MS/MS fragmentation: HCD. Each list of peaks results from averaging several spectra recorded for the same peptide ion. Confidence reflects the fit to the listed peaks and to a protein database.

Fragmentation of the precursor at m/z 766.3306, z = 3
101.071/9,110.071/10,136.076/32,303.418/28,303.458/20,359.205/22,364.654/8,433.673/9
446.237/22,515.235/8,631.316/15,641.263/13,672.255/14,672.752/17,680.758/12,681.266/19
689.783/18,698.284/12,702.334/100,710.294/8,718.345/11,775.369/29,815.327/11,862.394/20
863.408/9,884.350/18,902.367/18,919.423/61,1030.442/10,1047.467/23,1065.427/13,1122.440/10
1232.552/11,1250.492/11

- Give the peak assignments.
  359.205  y3 +PSR
446.237  y4 +S
631.316  y6 +GQ
718.345  y7 +S
775.369  y8 +G
862.394  y9 +S
919.423  y10 +G
1047.467  y11 +Q
1232.552  y13 +GQ
641.263  b7
364.654  b8^2 +S
815.327  b9 +S
902.367  b10 +S
1065.427  b11 +Y
1122.440  b12 +G
1250.492  b13 +Q
689.783  b14^2 +Q
1030.442  y11-NH3
515.235  y11-H2O^2
710.294  b8-H2O
884.350  b10-H2O
681.266  b14-NH3^2
101.071  imm Q
110.071  imm H
136.076  imm Y
863.408  y9 13C

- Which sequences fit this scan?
  HGSGSSQSSSYGQQGSGSGQSPSR, 99%

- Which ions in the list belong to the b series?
  b7, b8, b9, b10, b11, b12, b13 and b14.

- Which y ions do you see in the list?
  y3, y4, y6, y7, y8, y9, y10, y11 and y13.

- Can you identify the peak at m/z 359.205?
  The peak at m/z 359.205 belongs to y3, i.e. the last 3 residues (PSR), charge 1+.